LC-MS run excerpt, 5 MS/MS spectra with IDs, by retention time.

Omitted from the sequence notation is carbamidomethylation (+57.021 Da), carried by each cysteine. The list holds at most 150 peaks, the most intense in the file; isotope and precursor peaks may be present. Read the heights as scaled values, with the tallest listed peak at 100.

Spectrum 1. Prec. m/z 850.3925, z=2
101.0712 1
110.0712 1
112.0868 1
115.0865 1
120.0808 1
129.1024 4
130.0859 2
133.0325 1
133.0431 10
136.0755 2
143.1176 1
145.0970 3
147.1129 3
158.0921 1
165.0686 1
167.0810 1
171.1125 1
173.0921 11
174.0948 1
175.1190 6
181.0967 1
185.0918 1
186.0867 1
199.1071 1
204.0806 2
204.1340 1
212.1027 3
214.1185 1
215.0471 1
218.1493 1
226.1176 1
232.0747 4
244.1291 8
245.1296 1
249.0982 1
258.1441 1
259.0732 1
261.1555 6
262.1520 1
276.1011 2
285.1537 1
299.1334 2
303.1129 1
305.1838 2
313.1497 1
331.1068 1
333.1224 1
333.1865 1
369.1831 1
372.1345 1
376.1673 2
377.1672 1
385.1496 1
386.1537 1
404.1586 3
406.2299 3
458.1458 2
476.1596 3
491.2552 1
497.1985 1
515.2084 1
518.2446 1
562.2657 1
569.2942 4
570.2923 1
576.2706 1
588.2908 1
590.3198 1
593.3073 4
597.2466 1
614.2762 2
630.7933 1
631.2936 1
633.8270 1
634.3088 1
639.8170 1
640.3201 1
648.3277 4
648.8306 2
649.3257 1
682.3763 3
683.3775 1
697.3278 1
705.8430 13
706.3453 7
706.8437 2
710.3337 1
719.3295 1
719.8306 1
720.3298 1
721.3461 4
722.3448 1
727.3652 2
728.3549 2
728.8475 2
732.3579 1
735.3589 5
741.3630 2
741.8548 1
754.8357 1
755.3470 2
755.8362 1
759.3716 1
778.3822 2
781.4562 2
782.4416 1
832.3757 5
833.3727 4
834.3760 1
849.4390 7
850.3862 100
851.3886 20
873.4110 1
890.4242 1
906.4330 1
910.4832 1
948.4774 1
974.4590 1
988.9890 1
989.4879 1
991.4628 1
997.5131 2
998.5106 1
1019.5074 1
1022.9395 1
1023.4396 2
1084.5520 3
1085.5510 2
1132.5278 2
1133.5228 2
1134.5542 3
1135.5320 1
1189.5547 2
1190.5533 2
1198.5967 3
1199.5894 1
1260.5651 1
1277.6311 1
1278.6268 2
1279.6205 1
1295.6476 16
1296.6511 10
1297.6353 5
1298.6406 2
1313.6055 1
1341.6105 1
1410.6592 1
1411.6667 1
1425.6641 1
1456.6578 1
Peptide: TAACPNSSEVLYTSAK as its M+1 isotope, probable
Monoisotopic mass: 1697.7931 Da | Intensity explained: 31% | Protein match: Nesprin-2 (SYNE2, Q8WXH0) | Position in protein: 6158-6173 | Protein's organism: Homo sapiens
Peak identities: 129.1024 y1-H2O, 130.0859 y1-NH3, 133.0431 immonium C(cam), 136.0755 immonium Y, 145.0970 a2, 147.1129 y1, 173.0921 b2, 174.0948 b2+i, 218.1493 y2, 226.1176 b3-H2O, 244.1291 b3, 245.1296 b3+i, 299.1334 internal PNS, 303.1129 internal AAC, 305.1838 y3, 372.1345 internal CPN, 376.1673 a4, 377.1672 a4+i, 386.1537 b4-H2O, 404.1586 b4, 406.2299 y4, 515.2084 internal PNSSE, 569.2942 y5, 570.2923 y5+i, 597.2466 b6-H2O, 614.2762 internal PNSSEV, 639.8170 y12-NH3^2, 640.3201 y12-NH3^2+i, 648.3277 y12^2, 648.8306 y12^2+i, 682.3763 y6, 683.3775 y6+i, 719.8306 y13-NH3^2, 720.3298 y13-NH3^2+i, 755.3470 y14-NH3^2, 910.4832 y8, 997.5131 y9, 998.5106 y9+i, 1084.5520 y10, 1085.5510 y10+i, 1198.5967 y11, 1277.6311 y12-H2O, 1278.6268 y12-NH3, 1279.6205 y12-NH3+i, 1295.6476 y12, 1296.6511 y12+i

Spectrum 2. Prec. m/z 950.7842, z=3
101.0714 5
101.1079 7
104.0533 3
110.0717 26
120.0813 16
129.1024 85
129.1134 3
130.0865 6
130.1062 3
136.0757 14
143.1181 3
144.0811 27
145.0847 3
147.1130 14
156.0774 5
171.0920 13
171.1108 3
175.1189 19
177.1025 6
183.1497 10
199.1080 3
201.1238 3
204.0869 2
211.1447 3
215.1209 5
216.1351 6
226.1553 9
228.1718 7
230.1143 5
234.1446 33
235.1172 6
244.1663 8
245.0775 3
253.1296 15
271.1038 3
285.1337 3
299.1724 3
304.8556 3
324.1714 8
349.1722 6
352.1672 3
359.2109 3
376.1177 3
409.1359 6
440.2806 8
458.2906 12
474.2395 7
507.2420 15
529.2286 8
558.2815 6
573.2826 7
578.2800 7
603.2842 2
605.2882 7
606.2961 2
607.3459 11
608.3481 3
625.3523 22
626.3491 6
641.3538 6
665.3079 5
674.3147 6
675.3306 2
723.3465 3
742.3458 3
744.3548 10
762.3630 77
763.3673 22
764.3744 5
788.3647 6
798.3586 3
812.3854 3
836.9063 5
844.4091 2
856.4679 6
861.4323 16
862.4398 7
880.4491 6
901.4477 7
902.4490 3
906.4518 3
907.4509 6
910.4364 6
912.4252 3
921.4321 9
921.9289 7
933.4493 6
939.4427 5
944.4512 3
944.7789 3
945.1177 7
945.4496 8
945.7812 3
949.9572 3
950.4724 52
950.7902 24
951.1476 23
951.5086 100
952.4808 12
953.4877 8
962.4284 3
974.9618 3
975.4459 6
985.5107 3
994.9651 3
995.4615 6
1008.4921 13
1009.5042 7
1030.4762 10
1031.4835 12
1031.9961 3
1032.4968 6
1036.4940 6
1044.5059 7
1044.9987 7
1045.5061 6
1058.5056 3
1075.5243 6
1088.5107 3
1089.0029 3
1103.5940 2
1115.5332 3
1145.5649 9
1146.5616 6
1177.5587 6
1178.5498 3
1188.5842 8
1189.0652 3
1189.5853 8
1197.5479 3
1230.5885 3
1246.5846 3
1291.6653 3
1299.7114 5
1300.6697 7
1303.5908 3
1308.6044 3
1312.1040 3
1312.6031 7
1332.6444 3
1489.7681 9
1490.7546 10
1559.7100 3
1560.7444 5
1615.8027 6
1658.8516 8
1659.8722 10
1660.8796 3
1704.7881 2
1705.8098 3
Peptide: KVMDEANLEFLNNGEHFVPSAGTDSK as its M+1 isotope, probable
Monoisotopic mass: 2848.3338 Da | Intensity explained: 47% | Protein match: Solute carrier organic anion transporter family member 1B3 (SLCO1B3, Q9NPD5) | Position in protein: 664-689 | Protein's organism: Homo sapiens
Peak identities: 101.1079 a1, 104.0533 immonium M, 110.0717 immonium H, 120.0813 immonium F, 129.1024 y1-H2O, 130.0865 y1-NH3, 130.1062 y1-H2O+i, 147.1130 y1, 211.1447 b2-NH3, 216.1351 y2-H2O, 228.1718 b2, 230.1143 internal AGT, 234.1446 y2, 245.0775 internal DE, 285.1337 internal HF, 299.1724 internal ANL, 349.1722 y3, 359.2109 b3, 376.1177 internal MDE, 474.2395 b4, 507.2420 y5, 529.2286 internal PSAGTD, 573.2826 y11^2, 578.2800 y6, 603.2842 b5, 665.3079 y7, 674.3147 b6, 723.3465 y14^2, 744.3548 y8-H2O, 762.3630 y8, 763.3673 y8+i, 764.3744 y8+2i, 788.3647 b7, 836.9063 y16^2, 844.4091 y9-NH3, 861.4323 y9, 862.4398 y9+i, 901.4477 b8, 902.4490 b8+i, 910.4364 y17^2, 912.4252 b16-H2O^2, 921.4321 b16^2, 921.9289 b16^2+i, 944.4512 prec-H2O^3, 944.7789 prec-H2O^3+i, 945.1177 prec-H2O^3+2i, 945.4496 prec-H2O^3+3i, 974.9618 y18^2, 994.9651 b17^2, 995.4615 b17^2+i, 1008.4921 y10, 1009.5042 y10+i, 1030.4762 b9, 1031.4835 y19^2, 1044.5059 b18^2, 1044.9987 b18^2+i, 1045.5061 b18^2+2i, 1088.5107 y20^2, 1089.0029 y20^2+i, 1115.5332 y21-NH3^2, 1145.5649 y11, 1146.5616 y11+i, 1177.5587 b10, 1308.6044 b24^2, 1559.7100 y15, 1704.7881 b15

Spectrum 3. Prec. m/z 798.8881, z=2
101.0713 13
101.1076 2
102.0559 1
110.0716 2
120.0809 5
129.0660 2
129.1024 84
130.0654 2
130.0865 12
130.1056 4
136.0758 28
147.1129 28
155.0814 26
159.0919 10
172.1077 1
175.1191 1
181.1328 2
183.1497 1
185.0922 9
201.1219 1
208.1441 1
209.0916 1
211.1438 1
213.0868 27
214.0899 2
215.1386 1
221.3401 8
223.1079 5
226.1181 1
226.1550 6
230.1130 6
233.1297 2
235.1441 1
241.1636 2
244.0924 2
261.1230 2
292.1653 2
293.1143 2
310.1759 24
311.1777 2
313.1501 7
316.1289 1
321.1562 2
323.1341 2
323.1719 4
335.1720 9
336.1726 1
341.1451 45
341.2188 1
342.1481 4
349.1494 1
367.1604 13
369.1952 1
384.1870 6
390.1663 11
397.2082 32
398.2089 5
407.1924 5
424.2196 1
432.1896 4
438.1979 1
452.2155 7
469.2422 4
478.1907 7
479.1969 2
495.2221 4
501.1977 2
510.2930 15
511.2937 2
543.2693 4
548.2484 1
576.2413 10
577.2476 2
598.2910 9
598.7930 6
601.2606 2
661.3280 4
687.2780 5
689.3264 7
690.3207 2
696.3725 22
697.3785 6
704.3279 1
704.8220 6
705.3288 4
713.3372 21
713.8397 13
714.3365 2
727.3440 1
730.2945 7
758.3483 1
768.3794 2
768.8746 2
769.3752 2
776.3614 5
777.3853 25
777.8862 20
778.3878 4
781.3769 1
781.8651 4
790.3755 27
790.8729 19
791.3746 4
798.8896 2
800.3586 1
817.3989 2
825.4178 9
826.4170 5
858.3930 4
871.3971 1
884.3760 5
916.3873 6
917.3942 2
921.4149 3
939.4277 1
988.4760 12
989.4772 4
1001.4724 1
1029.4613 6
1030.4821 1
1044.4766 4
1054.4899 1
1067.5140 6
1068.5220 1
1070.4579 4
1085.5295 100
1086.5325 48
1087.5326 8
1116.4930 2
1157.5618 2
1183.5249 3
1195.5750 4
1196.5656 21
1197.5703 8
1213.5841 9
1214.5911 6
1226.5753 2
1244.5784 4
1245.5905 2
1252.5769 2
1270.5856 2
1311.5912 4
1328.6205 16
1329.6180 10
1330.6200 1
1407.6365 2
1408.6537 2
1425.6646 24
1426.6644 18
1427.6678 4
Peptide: [Carbamyl]-KPDQPYEWLSYK, confident
Monoisotopic mass: 1595.7620 Da | Intensity explained: 77% | Protein match: Long-chain-fatty-acid--CoA ligase 1 (ACSL1, P33121) | Position in protein: 113-124 | Protein's organism: Homo sapiens
Peak identities: 101.0713 immonium Q, 101.1076 immonium K, 102.0559 immonium E, 129.1024 y1-H2O, 130.0865 y1-NH3, 130.1056 y1-H2O+i, 136.0758 immonium Y, 147.1129 y1, 159.0919 immonium W, 172.1077 b1, 185.0922 internal PD-CO, 201.1219 internal LS, 213.0868 internal PD, 214.0899 internal PD+i, 226.1181 internal QP, 233.1297 internal PY-CO, 241.1636 a2, 244.0924 internal DQ, 261.1230 internal PY, 292.1653 y2-H2O, 293.1143 internal YE, 310.1759 y2, 311.1777 y2+i, 316.1289 internal EW, 341.1451 internal PDQ, 342.1481 internal PDQ+i, 367.1604 b3-NH3, 384.1870 b3, 390.1663 internal PYE, 397.2082 y3, 398.2089 y3+i, 438.1979 internal PDQP, 495.2221 b4-NH3, 510.2930 y4, 511.2937 y4+i, 543.2693 y8^2, 576.2413 internal PYEW, 577.2476 internal PYEW+i, 598.2910 y9-H2O^2, 598.7930 y9-H2O^2+i, 601.2606 internal PDQPY, 689.3264 internal PYEWL, 696.3725 y5, 697.3785 y5+i, 704.3279 y11-H2O^2, 704.8220 y11-NH3^2, 705.3288 y11-NH3^2+i, 713.3372 y11^2, 713.8397 y11^2+i, 714.3365 y11^2+2i, 776.3614 internal PYEWLS, 790.3755 prec-NH3^2, 790.8729 prec-NH3^2+i, 791.3746 prec-NH3^2+2i, 798.8896 prec^2, 825.4178 y6, 826.4170 y6+i, 884.3760 b7-NH3, 988.4760 y7, 989.4772 y7+i, 1067.5140 y8-H2O, 1068.5220 y8-H2O+i, 1070.4579 b8-NH3, 1085.5295 y8, 1086.5325 y8+i, 1087.5326 y8+2i, 1195.5750 y9-H2O, 1196.5656 y9-NH3, 1197.5703 y9-NH3+i, 1213.5841 y9, 1214.5911 y9+i, 1270.5856 b10-NH3, 1311.5912 y10-NH3, 1328.6205 y10, 1329.6180 y10+i, 1330.6200 y10+2i, 1408.6537 y11-NH3, 1425.6646 y11, 1426.6644 y11+i, 1427.6678 y11+2i

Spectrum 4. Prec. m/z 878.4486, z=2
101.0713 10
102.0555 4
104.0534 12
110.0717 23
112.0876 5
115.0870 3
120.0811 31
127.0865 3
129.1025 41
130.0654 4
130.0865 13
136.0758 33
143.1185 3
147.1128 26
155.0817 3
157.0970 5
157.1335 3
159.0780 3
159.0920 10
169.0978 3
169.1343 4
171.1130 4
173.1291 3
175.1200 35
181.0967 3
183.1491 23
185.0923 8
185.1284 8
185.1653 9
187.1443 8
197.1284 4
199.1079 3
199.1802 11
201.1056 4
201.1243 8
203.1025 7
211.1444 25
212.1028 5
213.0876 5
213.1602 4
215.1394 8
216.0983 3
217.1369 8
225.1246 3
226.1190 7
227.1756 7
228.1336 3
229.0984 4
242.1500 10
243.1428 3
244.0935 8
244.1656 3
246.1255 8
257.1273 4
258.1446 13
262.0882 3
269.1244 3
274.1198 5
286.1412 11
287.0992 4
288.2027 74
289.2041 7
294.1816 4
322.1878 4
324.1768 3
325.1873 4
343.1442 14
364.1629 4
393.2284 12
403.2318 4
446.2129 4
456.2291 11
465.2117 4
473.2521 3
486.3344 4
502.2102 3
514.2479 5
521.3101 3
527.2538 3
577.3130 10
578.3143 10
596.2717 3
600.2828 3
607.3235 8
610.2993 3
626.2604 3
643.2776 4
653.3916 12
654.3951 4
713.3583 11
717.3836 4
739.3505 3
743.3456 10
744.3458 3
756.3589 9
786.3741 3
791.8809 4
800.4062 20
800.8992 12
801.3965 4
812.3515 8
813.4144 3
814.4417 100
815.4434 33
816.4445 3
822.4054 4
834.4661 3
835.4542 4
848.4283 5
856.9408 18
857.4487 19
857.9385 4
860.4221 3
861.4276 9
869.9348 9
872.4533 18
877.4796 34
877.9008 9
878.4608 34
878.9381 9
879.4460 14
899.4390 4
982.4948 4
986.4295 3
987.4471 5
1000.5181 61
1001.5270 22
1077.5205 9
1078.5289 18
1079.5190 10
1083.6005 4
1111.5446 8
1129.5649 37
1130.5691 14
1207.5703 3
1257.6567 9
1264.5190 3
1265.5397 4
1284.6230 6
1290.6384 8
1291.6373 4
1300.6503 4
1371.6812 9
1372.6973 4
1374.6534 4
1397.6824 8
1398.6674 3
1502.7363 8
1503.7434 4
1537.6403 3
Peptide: [Carbamyl]-LPMNKEWPSNLDLR, confident
Monoisotopic mass: 1754.8774 Da | Intensity explained: 42% | Protein match: Carbamoyl-phosphate synthase [ammonia], mitochondrial (CPS1, P31327) | Position in protein: 827-840 | Protein's organism: Homo sapiens
Peak identities: 102.0555 immonium E, 104.0534 immonium M, 112.0876 immonium R-NH3, 129.1025 a1, 157.0970 b1, 159.0920 immonium W, 175.1200 y1, 185.0923 internal PS, 201.1056 internal PM-CO, 228.1336 internal NL, 229.0984 internal PM, 243.1428 internal NK, 258.1446 internal KE, 288.2027 y2, 289.2041 y2+i, 343.1442 internal PMN, 403.2318 y3, 600.2828 internal PMNKE, 610.2993 b5-NH3, 717.3836 y6, 739.3505 b6-NH3, 756.3589 b6, 791.8809 y13-NH3^2, 800.4062 y13^2, 814.4417 y7, 815.4434 y7+i, 816.4445 y7+2i, 869.9348 prec-NH3^2, 982.4948 y8-H2O, 1000.5181 y8, 1001.5270 y8+i, 1111.5446 y9-H2O, 1129.5649 y9, 1130.5691 y9+i, 1257.6567 y10, 1371.6812 y11, 1502.7363 y12, 1503.7434 y12+i

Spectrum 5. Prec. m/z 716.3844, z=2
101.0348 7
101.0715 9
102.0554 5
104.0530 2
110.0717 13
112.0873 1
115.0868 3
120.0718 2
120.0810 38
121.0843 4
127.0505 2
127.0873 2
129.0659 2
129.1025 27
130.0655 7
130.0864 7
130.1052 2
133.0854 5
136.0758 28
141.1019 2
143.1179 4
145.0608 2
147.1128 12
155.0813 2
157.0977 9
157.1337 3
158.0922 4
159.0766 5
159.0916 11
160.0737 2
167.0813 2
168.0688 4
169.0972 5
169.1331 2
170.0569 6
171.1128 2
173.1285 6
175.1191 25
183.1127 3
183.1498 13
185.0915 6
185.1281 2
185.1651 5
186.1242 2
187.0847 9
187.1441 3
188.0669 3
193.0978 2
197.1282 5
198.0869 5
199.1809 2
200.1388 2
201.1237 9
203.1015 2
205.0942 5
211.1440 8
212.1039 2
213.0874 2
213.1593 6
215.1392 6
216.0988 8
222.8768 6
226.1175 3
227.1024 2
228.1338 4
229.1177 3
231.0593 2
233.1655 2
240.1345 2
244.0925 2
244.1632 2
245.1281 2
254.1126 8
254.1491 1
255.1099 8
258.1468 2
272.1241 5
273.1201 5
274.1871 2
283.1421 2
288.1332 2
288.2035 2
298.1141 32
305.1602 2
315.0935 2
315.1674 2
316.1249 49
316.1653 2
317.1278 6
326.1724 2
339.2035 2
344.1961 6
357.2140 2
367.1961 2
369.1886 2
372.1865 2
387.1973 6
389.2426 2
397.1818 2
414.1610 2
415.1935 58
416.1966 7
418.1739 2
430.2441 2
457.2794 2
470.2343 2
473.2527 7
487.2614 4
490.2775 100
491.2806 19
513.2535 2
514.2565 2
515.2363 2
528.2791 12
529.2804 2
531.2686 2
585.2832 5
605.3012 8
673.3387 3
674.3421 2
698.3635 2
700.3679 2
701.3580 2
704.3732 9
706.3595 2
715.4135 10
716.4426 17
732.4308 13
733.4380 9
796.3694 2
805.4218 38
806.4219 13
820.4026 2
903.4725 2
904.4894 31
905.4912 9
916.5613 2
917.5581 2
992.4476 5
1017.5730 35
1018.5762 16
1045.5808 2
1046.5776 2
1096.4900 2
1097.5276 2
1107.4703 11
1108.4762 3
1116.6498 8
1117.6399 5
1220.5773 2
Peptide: [Carbamyl]-GSQVLVTVDPAFR, confident
Monoisotopic mass: 1430.7518 Da | Intensity explained: 59% | Protein match: Pyruvate kinase PKLR (PKLR, P30613) | Position in protein: 180-192 | Protein's organism: Homo sapiens
Peak identities: 101.0348 b1, 101.0715 immonium Q, 112.0873 immonium R-NH3, 120.0810 immonium F, 121.0843 immonium F+i, 141.1019 internal PA-CO, 158.0922 y1-NH3, 160.0737 a2, 169.0972 internal PA, 170.0569 b2-H2O, 173.1285 internal VT-CO, 175.1191 y1, 183.1127 internal VT-H2O, 185.0915 internal DP-CO, 185.1651 internal VL-CO, 188.0669 b2, 198.0869 internal SQ-H2O, 200.1388 internal QV-CO, 201.1237 internal VT, 213.0874 internal DP, 213.1593 internal VL, 216.0988 internal SQ, 228.1338 internal QV, 288.1332 a3, 298.1141 b3-H2O, 305.1602 y2-NH3, 315.1674 internal SQV, 316.1249 b3, 316.1653 internal PAF, 317.1278 b3+i, 387.1973 a4, 397.1818 b4-H2O, 415.1935 b4, 416.1966 b4+i, 473.2527 y4-NH3, 490.2775 y4, 491.2806 y4+i, 528.2791 b5, 529.2804 b5+i, 605.3012 y5, 704.3732 y6, 805.4218 y7, 806.4219 y7+i, 904.4894 y8, 905.4912 y8+i, 1017.5730 y9, 1018.5762 y9+i, 1116.6498 y10

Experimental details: Source species: Homo sapiens. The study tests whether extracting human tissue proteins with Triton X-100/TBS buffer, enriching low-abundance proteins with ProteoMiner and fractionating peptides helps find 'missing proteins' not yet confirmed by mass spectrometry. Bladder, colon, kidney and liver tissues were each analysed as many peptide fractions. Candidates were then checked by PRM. Sample conditions: material: liver tissue; method: LC-MS/MS, Q Exactive HF. Proteolytic enzyme: trypsin. Method used for fragmentation: HCD.